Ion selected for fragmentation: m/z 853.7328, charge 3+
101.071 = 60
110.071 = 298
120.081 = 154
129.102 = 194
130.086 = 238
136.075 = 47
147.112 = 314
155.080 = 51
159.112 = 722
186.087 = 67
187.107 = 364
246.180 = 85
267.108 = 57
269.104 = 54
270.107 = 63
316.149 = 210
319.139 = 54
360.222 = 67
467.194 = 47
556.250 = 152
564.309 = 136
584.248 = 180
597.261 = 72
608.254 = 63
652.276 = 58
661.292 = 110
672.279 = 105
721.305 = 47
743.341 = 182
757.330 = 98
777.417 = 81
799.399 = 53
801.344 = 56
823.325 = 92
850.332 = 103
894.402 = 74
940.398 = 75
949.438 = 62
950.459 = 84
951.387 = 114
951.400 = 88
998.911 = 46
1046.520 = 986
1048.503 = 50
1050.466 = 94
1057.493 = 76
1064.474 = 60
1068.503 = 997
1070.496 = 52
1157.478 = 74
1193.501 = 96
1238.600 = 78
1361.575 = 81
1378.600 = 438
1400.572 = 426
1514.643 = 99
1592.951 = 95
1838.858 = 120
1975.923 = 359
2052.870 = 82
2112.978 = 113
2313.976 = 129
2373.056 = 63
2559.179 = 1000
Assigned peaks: 101.071 is imm. Q; 110.071 is imm. H; 120.081 is imm. F; 129.102 is y1-H2O; 130.086 is y1-NH3; 147.112 is y1; 155.080 is PG internal; 159.112 is a2; 186.087 is QG internal; 187.107 is b2; 246.180 is y2; 267.108 is HE internal; 269.104 is MH internal; 270.107 is PGD internal; 316.149 is b3; 319.139 is GFN internal; 360.222 is y3; 467.194 is b8-H2O++; 556.250 is a5; 564.309 is y5; 584.248 is b5; 608.254 is b10++; 672.279 is b11++; 721.305 is b6; 757.330 is b13++; 777.417 is y7; 850.332 is b7; 940.398 is b17-NH3++; 951.400 is b8; 1046.520 is y10; 1048.503 is y19-NH3++; 1064.474 is b9; 1400.572 is b12; 1838.858 is y17; 1975.923 is y18; 2052.870 is b19; 2112.978 is y19; 2313.976 is b21; 2373.056 is y21; 2559.179 is prec
Shortlist:
  SVEMHHETLEQGLPGDNVGFNVK and a sodium ion in place of a proton (+21.982 Da), position not fixed by the fragments | 0.90
Neutral mass: 2558.177 Da

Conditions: Enzymatic digestion was performed using trypsin. What were the spectra measured on? Q Exactive. The software merged each recognised isotope cluster into one peak at charge 1.